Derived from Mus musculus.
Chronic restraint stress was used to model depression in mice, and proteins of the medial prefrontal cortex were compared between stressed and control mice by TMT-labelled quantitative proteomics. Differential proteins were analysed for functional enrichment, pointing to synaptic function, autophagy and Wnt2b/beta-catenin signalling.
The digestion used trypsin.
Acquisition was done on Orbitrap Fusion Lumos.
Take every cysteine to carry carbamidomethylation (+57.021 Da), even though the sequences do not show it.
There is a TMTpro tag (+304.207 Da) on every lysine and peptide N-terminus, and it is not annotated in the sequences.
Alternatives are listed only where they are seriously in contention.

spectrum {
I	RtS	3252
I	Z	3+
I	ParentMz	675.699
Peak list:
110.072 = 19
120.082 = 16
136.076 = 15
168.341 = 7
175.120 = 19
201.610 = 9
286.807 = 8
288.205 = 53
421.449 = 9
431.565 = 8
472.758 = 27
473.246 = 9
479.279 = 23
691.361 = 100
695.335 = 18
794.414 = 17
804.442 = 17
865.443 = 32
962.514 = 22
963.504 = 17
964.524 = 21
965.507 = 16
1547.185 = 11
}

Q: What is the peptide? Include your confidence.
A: SSPDLTGVVAVYEDLR (0.99)

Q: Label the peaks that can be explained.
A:
* 136.076 = imm Y
* 175.120 = y1
* 288.205 = y2
* 479.279 = b2
* 691.361 = b4
* 695.335 = y5
* 794.414 = y6
* 804.442 = b5
* 865.443 = y7
* 962.514 = b7
* 964.524 = y8

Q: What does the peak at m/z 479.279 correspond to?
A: Ion b2 is the peak at m/z 479.279: the first 2 residues (SS), charge 1+.

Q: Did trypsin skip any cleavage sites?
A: No.

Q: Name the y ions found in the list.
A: y1, y2, y5, y6, y7 and y8.

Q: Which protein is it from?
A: Target of Myb1 membrane trafficking protein (Tom1, O88746), residues 130 to 145.